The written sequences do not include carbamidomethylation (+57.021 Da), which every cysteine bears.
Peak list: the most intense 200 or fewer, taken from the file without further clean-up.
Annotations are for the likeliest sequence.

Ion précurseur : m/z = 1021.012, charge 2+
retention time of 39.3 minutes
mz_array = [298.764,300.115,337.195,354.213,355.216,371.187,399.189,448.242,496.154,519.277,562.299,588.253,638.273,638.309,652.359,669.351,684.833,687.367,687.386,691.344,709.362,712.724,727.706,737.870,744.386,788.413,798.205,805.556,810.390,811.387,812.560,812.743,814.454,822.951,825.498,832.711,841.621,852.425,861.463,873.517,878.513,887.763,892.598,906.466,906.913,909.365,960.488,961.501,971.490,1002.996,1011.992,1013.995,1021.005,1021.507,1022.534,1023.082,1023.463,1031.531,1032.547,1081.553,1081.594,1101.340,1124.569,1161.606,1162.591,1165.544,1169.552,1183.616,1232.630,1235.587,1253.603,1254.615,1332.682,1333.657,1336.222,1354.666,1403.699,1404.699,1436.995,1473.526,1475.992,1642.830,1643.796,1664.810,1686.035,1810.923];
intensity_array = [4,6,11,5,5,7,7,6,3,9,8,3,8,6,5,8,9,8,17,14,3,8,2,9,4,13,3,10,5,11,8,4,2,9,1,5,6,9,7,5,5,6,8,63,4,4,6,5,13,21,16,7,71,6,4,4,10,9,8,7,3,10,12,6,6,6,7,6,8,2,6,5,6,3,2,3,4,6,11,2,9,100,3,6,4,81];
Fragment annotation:
- 399.189: b4+
- 448.242: y4+
- 519.277: y5+
- 638.309: b7+
- 669.351: y7-H2O+
- 687.367: y7+
- 691.344: b8-H2O+
- 709.362: b8+
- 737.870: y16++
- 788.413: y8+
- 810.390: b9+
- 960.488: y10+
- 1011.992: p-H2O++
- 1021.005: p++
- 1021.507: p++ M+1
- 1031.531: y11+
- 1235.587: b14-H2O+
- 1253.603: b14+
- 1254.615: b14+ M+1
- 1332.682: y14+
- 1354.666: b15+
- 1403.699: y15+
- 1404.699: y15+ M+1
- 1642.830: y18+
- 1664.810: b19+
- 1810.923: y20+
Possible identities:
  TEPAPAAATAEATATPAAATEK: 99%
PTMs: none
Calculated monoisotopic mass: 2040.0011 Da
Intensity explained: 48%
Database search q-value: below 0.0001
Neutral mass: 2040.009 Da

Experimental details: The digest was prepared with trypsin. Instrument | timsTOF Pro.